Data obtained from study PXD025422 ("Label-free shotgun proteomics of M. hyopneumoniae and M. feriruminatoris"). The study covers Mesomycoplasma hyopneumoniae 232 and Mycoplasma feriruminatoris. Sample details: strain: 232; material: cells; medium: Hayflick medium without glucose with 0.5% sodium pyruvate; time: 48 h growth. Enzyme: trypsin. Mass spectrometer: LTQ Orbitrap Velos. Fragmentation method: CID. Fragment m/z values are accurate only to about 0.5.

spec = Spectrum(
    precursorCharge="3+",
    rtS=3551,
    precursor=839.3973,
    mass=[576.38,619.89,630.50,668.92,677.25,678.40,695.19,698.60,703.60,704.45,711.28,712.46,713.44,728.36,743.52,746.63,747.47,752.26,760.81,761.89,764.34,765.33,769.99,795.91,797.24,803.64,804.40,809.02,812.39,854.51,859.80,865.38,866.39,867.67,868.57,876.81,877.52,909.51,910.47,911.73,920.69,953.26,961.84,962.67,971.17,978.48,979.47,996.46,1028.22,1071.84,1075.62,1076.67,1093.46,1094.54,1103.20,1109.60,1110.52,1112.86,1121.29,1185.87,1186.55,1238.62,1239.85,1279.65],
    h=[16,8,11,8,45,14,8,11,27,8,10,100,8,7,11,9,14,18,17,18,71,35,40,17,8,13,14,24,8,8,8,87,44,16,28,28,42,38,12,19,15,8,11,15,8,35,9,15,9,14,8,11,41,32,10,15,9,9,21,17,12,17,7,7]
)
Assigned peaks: 576.38 y5, 677.25 y6, 764.34 y7, 865.38 y8, 978.48 y9, 1093.46 y10, 804.40 y15++, 909.51 b8, 996.46 b9, 1109.60 b10, 1238.62 b11, 619.89 b11++, 712.46 b13++, 769.99 b14++, 876.81 b16++, 920.69 b17++, 971.17 b18++, 1071.84 b20++, 1121.29 b21++, 1185.87 b22++, 760.81 y14++ or b14-H2O++, 1028.22 b19++ or y19-H2O++, 678.40 y6 M+1, 765.33 y7 M+1, 866.39 y8 M+1, 910.47 b8 M+1, 979.47 y9 M+1, 1094.54 y10 M+1, 1110.52 b10 M+1
Candidate sequences: {"DQAESHQISLENADLTSTNSVEK": "confident"}
Chemical formula: C102H166N30O44
Calculated mass: 2515.1674 Da
Matched intensity: 64%
Backbone bonds with an ion: 13 of 22
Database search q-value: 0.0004
Neutral mass: 2515.170 Da